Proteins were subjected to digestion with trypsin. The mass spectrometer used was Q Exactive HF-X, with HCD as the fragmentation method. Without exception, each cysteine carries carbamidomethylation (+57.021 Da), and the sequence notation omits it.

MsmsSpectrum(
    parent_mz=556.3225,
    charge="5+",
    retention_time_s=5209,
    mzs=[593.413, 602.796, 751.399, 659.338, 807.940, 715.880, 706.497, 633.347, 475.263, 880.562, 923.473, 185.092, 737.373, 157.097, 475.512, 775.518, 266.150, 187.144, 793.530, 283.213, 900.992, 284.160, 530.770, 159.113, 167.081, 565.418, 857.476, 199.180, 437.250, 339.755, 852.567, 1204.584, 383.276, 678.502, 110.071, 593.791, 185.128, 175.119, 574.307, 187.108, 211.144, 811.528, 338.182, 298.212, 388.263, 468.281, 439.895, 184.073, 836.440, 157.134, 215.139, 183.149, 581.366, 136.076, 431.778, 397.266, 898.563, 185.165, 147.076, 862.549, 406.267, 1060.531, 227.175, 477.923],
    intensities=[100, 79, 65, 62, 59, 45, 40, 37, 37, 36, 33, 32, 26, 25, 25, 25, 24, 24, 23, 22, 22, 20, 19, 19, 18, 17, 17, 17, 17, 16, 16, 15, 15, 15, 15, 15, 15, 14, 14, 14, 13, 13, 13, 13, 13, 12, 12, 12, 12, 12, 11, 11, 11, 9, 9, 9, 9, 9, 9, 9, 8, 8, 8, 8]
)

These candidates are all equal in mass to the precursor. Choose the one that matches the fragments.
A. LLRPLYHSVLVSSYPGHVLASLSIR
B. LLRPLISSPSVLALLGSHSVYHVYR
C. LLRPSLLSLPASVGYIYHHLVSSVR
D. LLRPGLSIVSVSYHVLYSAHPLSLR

It's B: LLRPLISSPSVLALLGSHSVYHVYR.

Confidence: 99%
Peaks accounted for: 110.071 immonium H | 136.076 immonium Y | 157.097 SP-CO internal | 157.134 LA-CO internal | 159.113 SV-CO internal | 167.081 SP-H2O internal | 175.119 y1 | 183.149 PL-CO internal | 185.092 SP internal | 185.128 LA internal | 187.108 SV internal | 199.180 a2 | 211.144 PL internal | 227.175 b2 | 266.150 PSV-H2O internal | 284.160 PSV internal | 298.212 LAL internal | 338.182 y2 | 383.276 b3 | 388.263 b7-H2O++ | 397.266 b7++ | 431.778 b8-H2O++ | 437.250 y3 | 439.895 y11+++ | 468.281 PSVLA internal | 530.770 y8++ | 565.418 a5 | 574.307 y4 | 581.366 PSVLAL internal | 593.413 b5 | 593.791 y10-H2O++ | 602.796 y10++ | 633.347 y17+++ | 659.338 y11++ | 678.502 a6 | 706.497 b6 | 715.880 y12++ | 737.373 y5 | 751.399 y13++ | 775.518 b7-H2O | 793.530 b7 | 807.940 y14++ | 836.440 y6 | 852.567 a8 | 857.476 y15++ | 862.549 b8-H2O | 880.562 b8 | 900.992 y16++ | 923.473 y7 | 1060.531 y8 | 1204.584 y10